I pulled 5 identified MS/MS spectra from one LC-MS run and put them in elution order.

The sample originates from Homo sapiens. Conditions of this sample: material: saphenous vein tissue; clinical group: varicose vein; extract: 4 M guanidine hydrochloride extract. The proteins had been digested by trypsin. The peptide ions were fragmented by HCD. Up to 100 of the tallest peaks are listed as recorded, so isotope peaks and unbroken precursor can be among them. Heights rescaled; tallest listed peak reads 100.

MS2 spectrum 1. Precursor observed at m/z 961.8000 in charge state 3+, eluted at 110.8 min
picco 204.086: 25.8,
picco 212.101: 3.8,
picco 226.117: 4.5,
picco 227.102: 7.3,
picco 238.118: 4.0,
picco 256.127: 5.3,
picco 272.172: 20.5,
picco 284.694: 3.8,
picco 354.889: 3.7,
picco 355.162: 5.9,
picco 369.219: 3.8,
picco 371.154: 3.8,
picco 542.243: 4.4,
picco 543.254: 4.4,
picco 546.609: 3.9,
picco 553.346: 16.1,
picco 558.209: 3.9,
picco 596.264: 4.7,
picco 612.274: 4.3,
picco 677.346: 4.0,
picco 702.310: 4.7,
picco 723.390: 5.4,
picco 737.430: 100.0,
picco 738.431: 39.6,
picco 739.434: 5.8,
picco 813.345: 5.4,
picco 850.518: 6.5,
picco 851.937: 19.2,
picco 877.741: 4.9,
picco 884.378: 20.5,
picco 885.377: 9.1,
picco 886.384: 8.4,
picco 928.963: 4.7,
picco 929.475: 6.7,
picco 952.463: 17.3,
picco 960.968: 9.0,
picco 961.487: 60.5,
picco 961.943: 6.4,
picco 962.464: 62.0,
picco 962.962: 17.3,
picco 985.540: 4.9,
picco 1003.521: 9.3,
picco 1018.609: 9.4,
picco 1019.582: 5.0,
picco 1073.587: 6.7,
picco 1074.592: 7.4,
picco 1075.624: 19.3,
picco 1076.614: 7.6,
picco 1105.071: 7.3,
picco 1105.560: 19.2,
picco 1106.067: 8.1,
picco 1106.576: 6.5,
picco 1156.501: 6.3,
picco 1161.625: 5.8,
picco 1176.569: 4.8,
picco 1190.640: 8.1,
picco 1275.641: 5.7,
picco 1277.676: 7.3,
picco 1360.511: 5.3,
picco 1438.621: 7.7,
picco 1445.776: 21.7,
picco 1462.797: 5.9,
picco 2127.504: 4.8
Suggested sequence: SEHSN[Deamidated]GTVAPDSPASPASDGPALPSPAIPR
Confidence: 0.90
Elemental formula: C122H191N35O46 | Cleavages seen: 11 of 29 | Observed mass: 2882.378 Da
Interpreted peaks:
  226.12 internal-GPA
  238.12 internal-SPA-H2O
  256.13 internal-SPA
  272.17 y2
  369.22 y7 2+
  371.15 internal-APDS
  553.35 y5
  723.39 y15 2+
  737.43 y7
  738.43 y7 13C
  739.43 y7 13C2
  813.35 b8
  850.52 y8
  884.38 b9
  885.38 b9 13C
  886.38 b9 13C2
  1018.61 y10
  1075.62 y11
  1190.64 y12
  1277.68 y13
  1438.62 b15
  1445.78 y15

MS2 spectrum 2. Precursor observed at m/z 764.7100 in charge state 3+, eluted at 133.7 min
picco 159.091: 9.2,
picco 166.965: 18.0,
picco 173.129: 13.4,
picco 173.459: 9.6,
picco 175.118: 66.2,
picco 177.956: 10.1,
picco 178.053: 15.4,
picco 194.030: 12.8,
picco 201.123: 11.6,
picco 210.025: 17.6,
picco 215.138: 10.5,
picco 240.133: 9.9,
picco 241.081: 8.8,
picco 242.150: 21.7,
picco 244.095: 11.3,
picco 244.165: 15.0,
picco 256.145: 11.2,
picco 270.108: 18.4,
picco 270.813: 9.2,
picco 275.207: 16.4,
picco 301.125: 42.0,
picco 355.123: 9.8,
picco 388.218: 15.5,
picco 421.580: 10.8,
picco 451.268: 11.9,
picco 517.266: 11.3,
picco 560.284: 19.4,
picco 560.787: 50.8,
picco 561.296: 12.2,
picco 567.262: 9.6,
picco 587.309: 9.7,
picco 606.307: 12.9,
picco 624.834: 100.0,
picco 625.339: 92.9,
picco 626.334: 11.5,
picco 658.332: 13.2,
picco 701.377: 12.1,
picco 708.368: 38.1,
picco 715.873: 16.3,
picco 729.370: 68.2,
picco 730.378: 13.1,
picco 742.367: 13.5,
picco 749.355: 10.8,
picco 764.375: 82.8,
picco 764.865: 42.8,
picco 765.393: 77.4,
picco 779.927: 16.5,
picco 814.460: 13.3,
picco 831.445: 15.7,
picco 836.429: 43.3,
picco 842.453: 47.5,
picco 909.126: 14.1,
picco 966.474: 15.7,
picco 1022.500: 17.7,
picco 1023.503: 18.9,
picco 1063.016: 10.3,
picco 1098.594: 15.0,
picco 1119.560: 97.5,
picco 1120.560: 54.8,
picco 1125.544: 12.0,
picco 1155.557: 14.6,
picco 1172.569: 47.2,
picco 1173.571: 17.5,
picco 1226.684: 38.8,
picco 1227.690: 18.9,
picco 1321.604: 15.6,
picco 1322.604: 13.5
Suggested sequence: IREGMAALQSDPWQQELYR with an M+1 precursor
Confidence: 0.90
Elemental formula: C100H155N29O31S | Cleavages seen: 10 of 18 | Observed mass: 2291.108 Da (M+1 peak)
Interpreted peaks:
  159.09 immonium W
  175.12 y1
  242.15 internal-LQ
  451.27 y3
  560.28 y8 2+
  560.79 y8 2+ 13C
  658.33 b6
  701.38 a7
  708.37 y5
  729.37 b7
  730.38 b7 13C
  764.38 precursor 3+
  814.46 a8
  836.43 y6
  842.45 b8
  1022.50 y7
  1023.50 y7 13C
  1119.56 y8
  1120.56 y8 13C
  1155.56 b11-NH3
  1172.57 b11
  1173.57 b11 13C
  1321.60 y10
  1322.60 y10 13C

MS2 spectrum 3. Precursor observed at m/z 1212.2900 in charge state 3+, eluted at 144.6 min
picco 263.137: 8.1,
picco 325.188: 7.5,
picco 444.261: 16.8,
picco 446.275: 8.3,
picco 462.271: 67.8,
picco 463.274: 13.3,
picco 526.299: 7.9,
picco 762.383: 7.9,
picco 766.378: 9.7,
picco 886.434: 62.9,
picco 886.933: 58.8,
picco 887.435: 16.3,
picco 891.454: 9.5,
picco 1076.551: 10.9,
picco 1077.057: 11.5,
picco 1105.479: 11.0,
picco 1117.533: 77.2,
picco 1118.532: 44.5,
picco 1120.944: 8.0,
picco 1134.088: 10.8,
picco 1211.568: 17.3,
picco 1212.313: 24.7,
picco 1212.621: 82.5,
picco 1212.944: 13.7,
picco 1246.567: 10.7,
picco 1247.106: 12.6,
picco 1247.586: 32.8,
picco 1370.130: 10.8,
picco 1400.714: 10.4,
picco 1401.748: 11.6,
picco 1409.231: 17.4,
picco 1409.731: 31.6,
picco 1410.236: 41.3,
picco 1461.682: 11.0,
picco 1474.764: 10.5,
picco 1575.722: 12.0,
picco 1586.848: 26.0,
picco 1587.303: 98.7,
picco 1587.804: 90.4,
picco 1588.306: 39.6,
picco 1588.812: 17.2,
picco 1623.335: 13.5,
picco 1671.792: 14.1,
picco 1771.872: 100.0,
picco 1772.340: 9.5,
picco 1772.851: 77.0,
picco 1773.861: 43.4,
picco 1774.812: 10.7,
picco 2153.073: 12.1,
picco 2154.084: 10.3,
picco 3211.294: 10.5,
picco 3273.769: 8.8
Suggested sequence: VYKAPEEPNIQVNPLGIPVNSKEPEEVATC[Carbamidomethyl]VGR with an M+1 precursor
Confidence: 0.85
Elemental formula: C159H257N43O52S | Cleavages seen: 10 of 32 | Observed mass: 3633.848 Da (M+1 peak)
Interpreted peaks:
  263.14 b2
  325.19 internal-PNI
  444.26 b4-H2O
  462.27 b4
  463.27 b4 13C
  526.30 internal-PVNSK
  762.38 y7
  886.43 y16 2+
  886.93 y16 2+ 13C
  887.44 y16 2+ 13C2
  1076.55 y20 2+
  1077.06 y20 2+ 13C
  1117.53 y10
  1118.53 y10 13C
  1246.57 y11
  1400.71 y26-NH3 2+
  1409.23 y26 2+
  1409.73 y26 2+ 13C
  1410.24 y26 2+ 13C2
  1461.68 y13
  1575.72 y14
  1771.87 y16

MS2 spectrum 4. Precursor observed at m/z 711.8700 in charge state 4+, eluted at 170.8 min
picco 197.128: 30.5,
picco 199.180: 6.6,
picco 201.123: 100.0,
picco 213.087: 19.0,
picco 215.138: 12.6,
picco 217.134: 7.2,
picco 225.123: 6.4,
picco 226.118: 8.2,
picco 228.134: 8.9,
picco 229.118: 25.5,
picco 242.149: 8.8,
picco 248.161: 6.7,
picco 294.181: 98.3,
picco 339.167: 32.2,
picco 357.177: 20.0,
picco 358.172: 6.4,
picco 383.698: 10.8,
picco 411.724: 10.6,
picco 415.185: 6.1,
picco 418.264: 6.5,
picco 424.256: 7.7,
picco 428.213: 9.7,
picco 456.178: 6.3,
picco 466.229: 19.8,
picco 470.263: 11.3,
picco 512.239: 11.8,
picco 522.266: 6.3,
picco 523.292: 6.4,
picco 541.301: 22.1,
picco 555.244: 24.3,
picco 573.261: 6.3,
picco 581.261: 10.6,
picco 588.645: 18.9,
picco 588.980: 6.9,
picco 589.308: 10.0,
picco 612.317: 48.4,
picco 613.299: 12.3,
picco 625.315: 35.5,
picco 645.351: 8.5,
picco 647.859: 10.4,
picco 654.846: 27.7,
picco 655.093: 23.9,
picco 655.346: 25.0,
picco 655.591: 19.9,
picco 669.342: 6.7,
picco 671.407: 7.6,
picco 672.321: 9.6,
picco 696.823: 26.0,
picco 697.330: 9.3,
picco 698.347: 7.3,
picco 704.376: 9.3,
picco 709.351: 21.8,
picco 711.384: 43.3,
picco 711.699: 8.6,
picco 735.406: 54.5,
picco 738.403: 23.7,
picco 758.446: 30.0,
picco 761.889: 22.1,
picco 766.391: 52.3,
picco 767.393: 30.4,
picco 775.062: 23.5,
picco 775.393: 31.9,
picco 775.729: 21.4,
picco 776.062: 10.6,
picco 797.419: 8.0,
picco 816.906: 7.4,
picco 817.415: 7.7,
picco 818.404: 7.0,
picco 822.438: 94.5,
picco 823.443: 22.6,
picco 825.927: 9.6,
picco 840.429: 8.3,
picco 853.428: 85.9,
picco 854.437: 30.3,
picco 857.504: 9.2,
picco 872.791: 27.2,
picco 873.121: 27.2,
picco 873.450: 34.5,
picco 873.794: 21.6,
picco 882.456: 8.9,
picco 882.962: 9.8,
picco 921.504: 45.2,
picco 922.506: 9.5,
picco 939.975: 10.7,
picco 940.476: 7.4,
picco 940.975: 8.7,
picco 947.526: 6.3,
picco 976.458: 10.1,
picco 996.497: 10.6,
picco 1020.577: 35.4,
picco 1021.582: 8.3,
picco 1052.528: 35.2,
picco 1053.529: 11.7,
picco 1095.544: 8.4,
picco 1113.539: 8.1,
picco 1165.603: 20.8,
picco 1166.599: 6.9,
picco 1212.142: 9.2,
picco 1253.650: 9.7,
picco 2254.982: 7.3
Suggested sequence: DLPPDTTLLDLQN[Deamidated]NKITEIKDGDFK
Confidence: 0.90
Other contenders: DLPPDTTLLDLQNN[Deamidated]KITEIKDGDFK (confidence 0.05)
Positional isomers that this scan does not fully resolve.
Elemental formula: C125H202N30O45 | Cleavages seen: 14 of 24 | Observed mass: 2843.451 Da
Interpreted peaks (best match):
  201.12 a2
  229.12 b2
  294.18 y2
  357.18 internal-DLQ
  358.17 internal-N[Deamidated]NK
  411.72 y7 2+
  415.19 internal-PDTT
  466.23 y4
  470.26 internal-LDLQ
  512.24 internal-PPDTT
  581.26 y5
  588.65 y15 3+
  588.98 y15 3+ 13C
  625.32 internal-PPDTTL
  704.38 y12 2+
  709.35 y6
  761.89 y13 2+
  816.91 y14-H2O 2+
  817.42 y14-H2O 2+ 13C
  822.44 y7
  823.44 y7 13C
  825.93 y14 2+
  840.43 b15 2+
  853.43 b8
  854.44 b8 13C
  872.79 y23 3+
  873.12 y23 3+ 13C
  873.45 y23 3+ 13C2
  882.46 y15 2+
  882.96 y15 2+ 13C
  939.98 y16 2+
  940.48 y16 2+ 13C
  940.98 y16 2+ 13C2
  1052.53 y9
  1053.53 y9 13C
  1165.60 y10
  1166.60 y10 13C

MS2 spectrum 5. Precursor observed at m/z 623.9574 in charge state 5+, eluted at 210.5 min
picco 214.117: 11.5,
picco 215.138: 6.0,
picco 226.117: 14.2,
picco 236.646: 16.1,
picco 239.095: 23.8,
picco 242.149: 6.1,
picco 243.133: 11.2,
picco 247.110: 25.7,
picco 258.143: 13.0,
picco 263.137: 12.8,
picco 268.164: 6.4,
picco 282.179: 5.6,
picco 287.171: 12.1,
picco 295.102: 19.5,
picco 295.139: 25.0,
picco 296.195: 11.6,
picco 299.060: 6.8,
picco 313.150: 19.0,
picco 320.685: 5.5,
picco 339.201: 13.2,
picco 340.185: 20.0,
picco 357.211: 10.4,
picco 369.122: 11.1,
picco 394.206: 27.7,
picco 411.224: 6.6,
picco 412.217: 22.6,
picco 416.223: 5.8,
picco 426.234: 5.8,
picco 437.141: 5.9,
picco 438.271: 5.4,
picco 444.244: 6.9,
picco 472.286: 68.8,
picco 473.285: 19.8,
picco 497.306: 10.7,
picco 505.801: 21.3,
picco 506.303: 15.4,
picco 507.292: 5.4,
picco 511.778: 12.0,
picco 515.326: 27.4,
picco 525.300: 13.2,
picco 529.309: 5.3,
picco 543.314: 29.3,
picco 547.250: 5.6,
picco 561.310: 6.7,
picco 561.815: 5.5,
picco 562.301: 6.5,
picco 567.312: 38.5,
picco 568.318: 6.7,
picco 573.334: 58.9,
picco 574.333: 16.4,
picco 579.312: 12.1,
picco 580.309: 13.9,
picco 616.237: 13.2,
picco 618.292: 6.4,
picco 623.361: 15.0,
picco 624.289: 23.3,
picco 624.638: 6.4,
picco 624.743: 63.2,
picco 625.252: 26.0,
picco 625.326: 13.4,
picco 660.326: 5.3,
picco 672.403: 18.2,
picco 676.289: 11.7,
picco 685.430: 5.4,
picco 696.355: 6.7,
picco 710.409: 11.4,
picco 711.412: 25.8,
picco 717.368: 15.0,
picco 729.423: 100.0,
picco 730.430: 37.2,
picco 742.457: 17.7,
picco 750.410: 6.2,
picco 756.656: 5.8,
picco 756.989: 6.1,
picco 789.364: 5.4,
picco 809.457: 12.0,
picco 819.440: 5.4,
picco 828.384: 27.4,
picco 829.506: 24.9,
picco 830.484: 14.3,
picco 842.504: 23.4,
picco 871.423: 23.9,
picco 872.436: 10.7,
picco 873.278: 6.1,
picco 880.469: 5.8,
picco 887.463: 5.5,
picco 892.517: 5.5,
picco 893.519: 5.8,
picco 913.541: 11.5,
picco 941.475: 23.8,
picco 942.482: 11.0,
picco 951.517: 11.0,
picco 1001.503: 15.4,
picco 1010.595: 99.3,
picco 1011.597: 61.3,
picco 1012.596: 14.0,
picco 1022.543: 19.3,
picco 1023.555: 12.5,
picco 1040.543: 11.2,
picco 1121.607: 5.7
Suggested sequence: VLGSSVPLEASVLVTIEPAGSVPALGVTPTVR
Confidence: 0.90
Elemental formula: C140H239N35O44 | Cleavages seen: 11 of 31 | Observed mass: 3114.751 Da
Interpreted peaks:
  215.14 internal-TI
  226.12 internal-PAG
  236.65 y4 2+
  242.15 internal-ALG
  243.13 internal-LE
  258.14 internal-LGS
  268.16 internal-VPA
  282.18 internal-PAL
  287.17 y5 2+
  313.15 internal-PAGS
  339.20 b4-H2O
  340.19 internal-PLE
  357.21 b4
  411.22 internal-PLEA
  412.22 internal-PAGSV
  426.23 b5-H2O
  438.27 internal-PALGV
  444.24 b5
  472.29 y4
  473.29 y4 13C
  505.80 y10 2+
  506.30 y10 2+ 13C
  525.30 b6-H2O
  543.31 b6
  573.33 y5
  574.33 y5 13C
  672.40 y6
  711.41 y15 2+
  729.42 y7
  730.43 y7 13C
  842.50 y8
  913.54 y9
  1010.60 y10
  1011.60 y10 13C
  1012.60 y10 13C2
  1022.54 b11-H2O
  1023.56 b11-H2O 13C
  1121.61 b12-H2O